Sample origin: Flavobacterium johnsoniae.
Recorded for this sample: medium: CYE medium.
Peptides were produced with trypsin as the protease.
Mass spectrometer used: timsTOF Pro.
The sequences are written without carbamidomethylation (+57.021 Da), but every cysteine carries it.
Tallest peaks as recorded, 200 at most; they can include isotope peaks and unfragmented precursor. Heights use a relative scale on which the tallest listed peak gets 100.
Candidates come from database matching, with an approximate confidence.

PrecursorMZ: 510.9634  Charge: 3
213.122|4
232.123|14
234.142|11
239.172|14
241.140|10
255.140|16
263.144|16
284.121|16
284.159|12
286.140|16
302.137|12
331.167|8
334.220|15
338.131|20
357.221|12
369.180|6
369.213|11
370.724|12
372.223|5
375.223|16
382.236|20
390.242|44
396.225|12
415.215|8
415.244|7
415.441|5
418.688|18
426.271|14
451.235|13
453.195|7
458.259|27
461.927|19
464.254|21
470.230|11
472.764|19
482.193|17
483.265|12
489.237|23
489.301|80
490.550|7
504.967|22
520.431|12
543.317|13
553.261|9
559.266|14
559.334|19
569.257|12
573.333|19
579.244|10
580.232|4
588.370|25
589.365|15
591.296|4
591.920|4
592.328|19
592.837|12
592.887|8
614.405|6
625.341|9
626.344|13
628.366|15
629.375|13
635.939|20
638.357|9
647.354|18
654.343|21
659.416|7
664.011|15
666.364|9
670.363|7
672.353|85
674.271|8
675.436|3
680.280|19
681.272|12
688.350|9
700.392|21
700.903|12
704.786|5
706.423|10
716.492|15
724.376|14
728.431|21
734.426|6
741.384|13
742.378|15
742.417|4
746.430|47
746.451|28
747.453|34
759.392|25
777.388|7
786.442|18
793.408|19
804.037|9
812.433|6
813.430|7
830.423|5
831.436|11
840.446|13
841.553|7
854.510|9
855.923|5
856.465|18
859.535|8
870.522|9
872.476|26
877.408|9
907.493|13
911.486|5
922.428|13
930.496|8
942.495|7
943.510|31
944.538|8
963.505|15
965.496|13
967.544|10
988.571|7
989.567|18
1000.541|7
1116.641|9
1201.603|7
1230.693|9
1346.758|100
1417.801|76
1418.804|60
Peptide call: LATEKEISAVVGVSK [99%]
PTMs: none
Calculated monoisotopic mass: 1529.8665 Da
Precursor error: +1.2 ppm
Share of listed intensity explained: 37%
Cleavages seen: 11 of 14
Organism: Flavobacterium johnsoniae
Measured neutral mass: 1529.868 Da
Residues the ladder does not order: T3-E4, G12-V13, S14-K15
Peak annotations:
1346.758	y(13)
672.353	b(6)
489.301	y(5)
1417.801	y(14)
1418.804	y(14) M+1
390.242	y(4)
943.510	b(9)
746.451	y(8)
458.259	internal KEIS
872.476	b(8)
588.370	y(6)
504.967	parent-H2O(3+)
654.343	b(6)-H2O
728.431	y(8)-H2O
700.392	y(14)-H2O(2+)
543.317	b(5)
302.137	internal ATE
234.142	y(2)
1116.641	y(11)
859.535	y(9)
415.215	b(4)
659.416	y(7)
988.571	y(10)
372.223	y(4)-H2O